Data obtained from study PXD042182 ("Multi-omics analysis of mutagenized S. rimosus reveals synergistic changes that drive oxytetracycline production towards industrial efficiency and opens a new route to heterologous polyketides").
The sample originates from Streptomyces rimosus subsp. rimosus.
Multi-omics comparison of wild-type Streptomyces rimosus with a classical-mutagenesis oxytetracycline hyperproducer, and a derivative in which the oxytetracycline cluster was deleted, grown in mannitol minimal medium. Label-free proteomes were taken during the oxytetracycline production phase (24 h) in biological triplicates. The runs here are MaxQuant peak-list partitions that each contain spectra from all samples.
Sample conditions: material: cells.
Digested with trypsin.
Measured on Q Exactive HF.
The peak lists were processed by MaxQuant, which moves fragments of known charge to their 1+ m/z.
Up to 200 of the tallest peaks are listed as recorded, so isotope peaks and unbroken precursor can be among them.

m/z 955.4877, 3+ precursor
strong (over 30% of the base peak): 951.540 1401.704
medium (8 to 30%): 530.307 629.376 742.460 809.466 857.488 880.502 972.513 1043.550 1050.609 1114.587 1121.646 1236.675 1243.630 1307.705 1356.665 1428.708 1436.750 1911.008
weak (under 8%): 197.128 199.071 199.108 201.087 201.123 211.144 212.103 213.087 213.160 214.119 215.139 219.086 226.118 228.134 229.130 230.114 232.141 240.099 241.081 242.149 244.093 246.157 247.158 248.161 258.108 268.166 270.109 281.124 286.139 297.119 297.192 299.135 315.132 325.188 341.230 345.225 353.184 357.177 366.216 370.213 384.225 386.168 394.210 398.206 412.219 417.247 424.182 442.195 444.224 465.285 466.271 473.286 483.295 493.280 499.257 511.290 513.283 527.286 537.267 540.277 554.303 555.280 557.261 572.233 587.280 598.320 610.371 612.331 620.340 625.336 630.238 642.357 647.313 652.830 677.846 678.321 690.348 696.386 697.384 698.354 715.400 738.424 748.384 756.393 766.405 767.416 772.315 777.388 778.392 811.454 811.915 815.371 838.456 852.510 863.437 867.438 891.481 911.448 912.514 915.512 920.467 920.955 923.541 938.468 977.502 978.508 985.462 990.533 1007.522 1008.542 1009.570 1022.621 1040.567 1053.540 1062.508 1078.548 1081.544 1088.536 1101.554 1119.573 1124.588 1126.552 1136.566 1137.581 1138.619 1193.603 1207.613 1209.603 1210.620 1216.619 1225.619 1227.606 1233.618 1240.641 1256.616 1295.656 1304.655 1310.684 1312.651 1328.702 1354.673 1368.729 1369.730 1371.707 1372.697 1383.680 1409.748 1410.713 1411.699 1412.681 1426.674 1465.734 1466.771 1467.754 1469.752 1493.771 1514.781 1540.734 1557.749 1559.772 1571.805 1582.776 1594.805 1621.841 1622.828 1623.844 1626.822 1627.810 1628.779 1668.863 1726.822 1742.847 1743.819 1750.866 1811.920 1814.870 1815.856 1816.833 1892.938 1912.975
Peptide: IARPTAGAAAAVADAEGQEAADDLVGQVAR (secure, 99%)
Modifications: none
Elemental formula: C119H198N38O44
Calculated monoisotopic mass: 2863.4424 Da
Backbone bonds with an ion: 23 of 29
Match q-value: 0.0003
Species: Streptomyces rimosus
Measured neutral mass: 2863.441 Da
Order taken from the database: I1-R3, P4-A6, G7-A8, A29-R30
Marked peaks: 246.157 y2, 345.225 y3, 473.286 y4, 530.307 y5, 629.376 y6, 742.460 y7, 857.488 y8, 972.513 y9, 1043.550 y10, 1114.587 y11, 1243.630 y12, 1371.707 y13, 1428.708 y14, 1557.749 y15, 1628.779 y16, 1743.819 y17, 1814.870 y18, 341.230 b3, 610.371 b6, 738.424 b8, 809.466 b9, 880.502 b10, 951.540 b11, 1050.609 b12, 1121.646 b13, 1236.675 b14, 1307.705 b15, 1436.750 b16, 1493.771 b17, 1621.841 b18, 1750.866 b19, 911.448 b20++, 1892.938 b21, 229.130 y2-NH3, 513.283 y5-NH3, 1225.619 y12-H2O, 1354.673 y13-NH3, 1410.713 y14-H2O, 1411.699 y14-NH3, 1540.734 y15-NH3, 325.188 b7-H2O++, 867.438 b19-NH3++, 938.468 b21-NH3++, 852.510 a10, 923.541 a11, 199.108 int PT, 201.087 int AE, 212.103 int TAG-H2O, 213.160 int LV, 214.119 int AAA, 228.134 int QV, 230.114 int TAG, 240.099 int QE-H2O, 242.149 int AAV, 258.108 int QE, 286.139 int VAD, 297.119 int EGQ-H2O, 315.132 int EGQ, 357.177 int AVAD, 384.225 int VGQV, 386.168 int AEGQ, 398.206 int PTAGA, 247.158 y2 M+1